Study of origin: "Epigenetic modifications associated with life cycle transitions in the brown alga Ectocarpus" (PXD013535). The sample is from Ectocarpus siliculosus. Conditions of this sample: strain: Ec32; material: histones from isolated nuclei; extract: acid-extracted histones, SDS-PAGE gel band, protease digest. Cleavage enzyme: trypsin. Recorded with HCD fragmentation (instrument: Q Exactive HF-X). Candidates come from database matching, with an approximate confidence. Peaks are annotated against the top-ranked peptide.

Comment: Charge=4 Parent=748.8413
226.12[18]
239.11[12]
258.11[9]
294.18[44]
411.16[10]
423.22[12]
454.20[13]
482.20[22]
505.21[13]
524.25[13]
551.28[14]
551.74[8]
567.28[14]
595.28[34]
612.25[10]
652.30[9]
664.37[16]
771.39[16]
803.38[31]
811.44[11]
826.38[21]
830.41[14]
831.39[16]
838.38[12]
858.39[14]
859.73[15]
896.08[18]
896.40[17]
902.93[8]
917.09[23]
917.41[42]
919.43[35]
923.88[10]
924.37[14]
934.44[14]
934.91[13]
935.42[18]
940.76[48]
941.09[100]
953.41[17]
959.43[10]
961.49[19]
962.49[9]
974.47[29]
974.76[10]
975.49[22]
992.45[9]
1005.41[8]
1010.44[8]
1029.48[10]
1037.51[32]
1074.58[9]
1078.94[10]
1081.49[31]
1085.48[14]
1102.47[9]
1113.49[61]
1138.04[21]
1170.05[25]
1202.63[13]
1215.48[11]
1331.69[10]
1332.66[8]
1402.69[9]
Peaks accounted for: 941.09 is y24³⁺ isotope | 1113.49 is y18²⁺ | 940.76 is y24³⁺ | 294.18 is y2 | 803.38 is y12²⁺ | 1081.49 is y18-CH4SO²⁺ | 1170.05 is y19²⁺ | 917.09 is y23³⁺ | 1138.04 is y19-CH4SO²⁺ | 226.12 is b3-H2O | 771.39 is y12-CH4SO²⁺ | 664.37 is y5 | 859.73 is y21³⁺ | 934.44 is y14²⁺ | 551.28 is y4 | 423.22 is y3 | 811.44 is y6 | 411.16 is internal GDTH | 992.45 is b11-H2O
Putative peptide: ATAGDTHLGGEDFDNRM(ox)VDYFLQEFK 0.99
PTMs: oxidation on M17
Molecular formula: C131H190N34O45S
Mass error: +0.5 ppm
Matched intensity: 43%
Protein match: Molecular chaperones HSP70/HSC70, HSP70 superfamily (HSP, D8LI58)
Protein positions: 271-296
Species: Ectocarpus siliculosus
Residues the ladder does not order: A1-T2, G4-D5, T6-H7, G9-D12, F13-D14, N15-Y20, F25-K26
Looks chimeric with: AVGGSNVEQAEGALNAMTHFIK, 3+, precursor 748.71. Ions: 961.49 is y8 | 1074.58 is y9 | 1202.63 is y11 | 1331.69 is y12